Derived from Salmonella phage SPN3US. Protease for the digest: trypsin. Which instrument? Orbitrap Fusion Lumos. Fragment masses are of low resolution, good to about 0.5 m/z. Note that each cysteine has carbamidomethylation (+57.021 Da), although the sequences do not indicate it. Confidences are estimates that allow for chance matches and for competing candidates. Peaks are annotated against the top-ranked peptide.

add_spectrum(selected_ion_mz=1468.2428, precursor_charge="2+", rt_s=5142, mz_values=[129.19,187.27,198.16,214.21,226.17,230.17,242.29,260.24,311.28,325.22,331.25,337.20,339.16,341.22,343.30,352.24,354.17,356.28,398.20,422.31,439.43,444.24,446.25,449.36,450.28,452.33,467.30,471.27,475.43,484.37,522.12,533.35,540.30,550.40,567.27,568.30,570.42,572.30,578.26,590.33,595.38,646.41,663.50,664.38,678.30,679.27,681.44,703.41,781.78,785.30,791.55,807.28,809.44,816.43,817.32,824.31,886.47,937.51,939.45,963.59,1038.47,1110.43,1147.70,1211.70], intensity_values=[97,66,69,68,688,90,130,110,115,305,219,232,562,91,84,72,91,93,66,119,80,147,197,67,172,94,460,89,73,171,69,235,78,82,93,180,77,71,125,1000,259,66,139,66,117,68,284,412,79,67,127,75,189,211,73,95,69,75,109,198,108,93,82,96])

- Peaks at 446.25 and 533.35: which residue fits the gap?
  The spacing comes out at 87.10. That corresponds to serine (S), residue mass 87.03.

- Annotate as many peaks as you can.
  m/z 260.24: y2
m/z 331.25: y3
m/z 446.25: y4
m/z 533.35: y5
m/z 590.33: y6
m/z 703.41: y7
m/z 816.43: y8
m/z 963.59: y9
m/z 1211.70: y11
m/z 343.30: b3
m/z 568.30: b5
m/z 681.44: b6
m/z 809.44: b7
m/z 937.51: b8
m/z 1038.47: b9
m/z 129.19: y1-H2O
m/z 242.29: y2-H2O
m/z 572.30: y6-H2O
m/z 198.16: b2-NH3
m/z 325.22: b3-H2O
m/z 422.31: b4-H2O
m/z 550.40: b5-H2O
m/z 663.50: b6-H2O
m/z 791.55: b7-H2O
m/z 187.27: a2
m/z 540.30: a5
m/z 817.32: y8 M+1

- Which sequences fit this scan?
  ITQPQIQQTQDVTQDTM(+15.99)FLLGSDALK (very strong, 99%)

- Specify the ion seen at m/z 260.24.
  The ion y2 gives the peak at m/z 260.24; it corresponds to the last 2 residues (LK), charge 1+.

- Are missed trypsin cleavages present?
  None were missed.

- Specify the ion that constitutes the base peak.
  For m/z 590.33, the assignment is y6: the last 6 residues (GSDALK), charge 1+.